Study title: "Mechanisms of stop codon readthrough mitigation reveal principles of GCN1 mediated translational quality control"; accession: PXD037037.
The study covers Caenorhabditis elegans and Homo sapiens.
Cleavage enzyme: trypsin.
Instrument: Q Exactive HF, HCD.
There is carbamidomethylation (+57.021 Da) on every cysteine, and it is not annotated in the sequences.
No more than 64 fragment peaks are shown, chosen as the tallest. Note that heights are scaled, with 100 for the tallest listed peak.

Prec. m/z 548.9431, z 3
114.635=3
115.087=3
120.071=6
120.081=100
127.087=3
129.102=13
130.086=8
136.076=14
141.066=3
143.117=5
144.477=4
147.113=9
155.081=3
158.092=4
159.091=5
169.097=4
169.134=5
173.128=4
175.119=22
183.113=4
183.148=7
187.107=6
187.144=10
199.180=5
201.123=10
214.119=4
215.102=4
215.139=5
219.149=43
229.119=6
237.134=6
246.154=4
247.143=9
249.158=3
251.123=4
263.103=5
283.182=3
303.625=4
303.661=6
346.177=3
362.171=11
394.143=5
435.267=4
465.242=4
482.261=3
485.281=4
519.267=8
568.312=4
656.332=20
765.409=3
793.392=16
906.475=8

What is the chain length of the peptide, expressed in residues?
13 residues.

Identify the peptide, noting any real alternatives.
FVVDFMLHHCIAR (very strong, 99%)

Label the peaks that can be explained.
imm F	120.08
y1-NH3	158.09
y1	175.12
int(VD-CO)	187.11
int(VD)	215.10
a2	219.15
y2	246.15
b2	247.14
int(DF)	263.10
int(VDF)	362.17
int(DFM)	394.14
y4	519.27
y5	656.33
y6	793.39
y7	906.48

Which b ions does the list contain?
b2.

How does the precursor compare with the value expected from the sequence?
Error in ppm: +0.6 (calculated m/z 548.9428).

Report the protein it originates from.
Bcl-2 homologous antagonist/killer (BAK1, Q16611, Homo sapiens), residues 157 to 169.

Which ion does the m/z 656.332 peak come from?
m/z 656.332 is y5: the last 5 residues (HCIAR), charge 1+.